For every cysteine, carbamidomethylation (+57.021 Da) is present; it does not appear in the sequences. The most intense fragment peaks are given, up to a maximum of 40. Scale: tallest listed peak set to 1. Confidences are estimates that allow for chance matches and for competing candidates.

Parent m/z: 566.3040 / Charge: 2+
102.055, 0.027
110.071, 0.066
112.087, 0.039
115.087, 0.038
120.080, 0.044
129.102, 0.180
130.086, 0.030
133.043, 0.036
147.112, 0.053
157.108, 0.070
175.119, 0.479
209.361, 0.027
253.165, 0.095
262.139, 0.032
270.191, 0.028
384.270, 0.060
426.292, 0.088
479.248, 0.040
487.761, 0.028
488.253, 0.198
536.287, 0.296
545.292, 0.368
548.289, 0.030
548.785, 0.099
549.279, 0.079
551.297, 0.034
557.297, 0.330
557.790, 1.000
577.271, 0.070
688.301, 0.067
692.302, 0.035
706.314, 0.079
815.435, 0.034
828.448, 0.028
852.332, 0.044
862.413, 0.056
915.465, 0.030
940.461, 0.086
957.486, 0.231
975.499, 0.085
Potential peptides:
#1 LRRESWER, very strong, 98%
Chemical formula: C48H78N18O14; Calculated monoisotopic mass: 1130.5945 Da; Precursor mass error: -0.9 ppm; Cleavages seen: 5 of 7; Species: Homo sapiens; Measured neutral mass: 1130.593 Da; Stretches of unproven order: L1-R2, S5-W6
Annotation:
557.790,p-NH3++
175.119,y1
557.297,p-H2O++
957.486,b7
253.165,b2-NH3
426.292,b3
940.461,b7-NH3
706.314,y5
577.271,y4
157.108,y1-H2O
688.301,y5-H2O
862.413,y6
479.248,b7++
112.087,immonium R-NH3
828.448,b6
270.191,b2
102.055,immonium E

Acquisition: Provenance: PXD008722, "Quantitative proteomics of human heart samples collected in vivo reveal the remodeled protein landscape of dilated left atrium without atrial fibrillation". The material is from Homo sapiens. Experimental condition: material: right atrium biopsy; clinical group: mitral valve regurgitation; fraction: 12. Cleavage enzyme: trypsin. Spectra were acquired by HCD fragmentation; the instrument was Q Exactive.